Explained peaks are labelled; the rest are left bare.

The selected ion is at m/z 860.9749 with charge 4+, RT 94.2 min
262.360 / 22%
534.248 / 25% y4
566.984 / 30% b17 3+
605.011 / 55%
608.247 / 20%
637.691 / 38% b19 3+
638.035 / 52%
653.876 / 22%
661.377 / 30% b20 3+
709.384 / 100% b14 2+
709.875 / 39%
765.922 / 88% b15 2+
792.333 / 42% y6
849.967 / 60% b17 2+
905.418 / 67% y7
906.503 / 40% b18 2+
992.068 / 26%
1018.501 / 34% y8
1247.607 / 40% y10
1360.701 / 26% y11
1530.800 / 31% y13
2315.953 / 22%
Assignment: RDELLAQHAAGALALPALVAVLTQLIEETEER
Probability correct: 0.90
Modifications: none; Molecular formula: C151H254N42O49; Precursor error: +0.9 ppm; Stretches of unproven order: R1-A14, P16-A17, T23-Q24, T29-R32

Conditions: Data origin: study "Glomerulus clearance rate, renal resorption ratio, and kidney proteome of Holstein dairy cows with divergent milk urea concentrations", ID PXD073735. Material from Bos taurus was analysed. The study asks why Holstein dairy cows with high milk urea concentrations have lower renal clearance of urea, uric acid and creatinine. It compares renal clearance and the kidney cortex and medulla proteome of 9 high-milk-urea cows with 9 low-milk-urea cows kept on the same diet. Recorded for this sample: strain: German Holstein; material: kidney cortex and medulla; medium: total mixed ration, 15% crude protein. Proteins were proteolysed with trypsin. Tandem mass spectra were obtained on Q Exactive HF.